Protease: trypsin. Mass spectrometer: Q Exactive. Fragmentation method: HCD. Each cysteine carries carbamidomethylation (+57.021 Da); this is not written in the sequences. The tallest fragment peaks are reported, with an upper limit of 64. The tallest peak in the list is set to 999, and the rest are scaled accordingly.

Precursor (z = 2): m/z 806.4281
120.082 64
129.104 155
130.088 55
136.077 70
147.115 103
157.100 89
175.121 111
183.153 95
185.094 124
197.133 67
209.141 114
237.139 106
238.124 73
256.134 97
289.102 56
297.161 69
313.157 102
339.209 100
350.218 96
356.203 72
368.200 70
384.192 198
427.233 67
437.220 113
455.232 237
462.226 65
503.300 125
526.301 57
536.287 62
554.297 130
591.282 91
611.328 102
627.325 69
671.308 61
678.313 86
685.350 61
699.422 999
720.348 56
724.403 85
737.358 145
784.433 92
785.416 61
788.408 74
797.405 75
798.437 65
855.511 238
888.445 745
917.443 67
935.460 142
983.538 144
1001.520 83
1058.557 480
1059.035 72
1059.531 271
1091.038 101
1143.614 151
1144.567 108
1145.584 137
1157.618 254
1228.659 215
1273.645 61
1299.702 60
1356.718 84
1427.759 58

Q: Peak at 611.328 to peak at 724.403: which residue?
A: With a residue mass of 113.084, leucine or isoleucine (L/I) matches the gap of 113.075.

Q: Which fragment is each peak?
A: 147.12 = y1 +K | 462.23 = y4 +DEA | 678.31 = y6 +SE | 888.45 = y8 +PL | 1001.52 = y9 +I | 1058.56 = y10 +G | 1157.62 = y11 +V | 1228.66 = y12 +A | 1299.70 = y13 +A | 1356.72 = y14 +G | 1427.76 = y15 +A | 185.09 = b2 +SP | 256.13 = b3 +A | 313.16 = b4 +G | 384.19 = b5 +A | 455.23 = b6 +A | 554.30 = b7 +V | 611.33 = b8 +G | 724.40 = b9 +I | 129.10 = y1-H2O | 130.09 = y1-NH3 | 238.12 = b3-H2O | 437.22 = b6-H2O | 536.29 = b7-H2O | 157.10 = a2 | 427.23 = a6 | 297.16 = int. PAGA | 368.20 = int. PAGAA

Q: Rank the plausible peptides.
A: SPAGAAVGIPLSEDEAK
Estimated probability: 99%

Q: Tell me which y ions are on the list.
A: y1, y4, y6, y8, y9, y10, y11, y12, y13, y14 and y15.

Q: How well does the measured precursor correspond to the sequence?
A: Theory gives m/z 806.4149; the error is then +16.4 ppm.

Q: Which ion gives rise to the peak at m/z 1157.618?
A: That's y11 at m/z 1157.618, in other words the last 11 residues (VGIPLSEDEAK), charge 1+.

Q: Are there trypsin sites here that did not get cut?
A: No site was missed.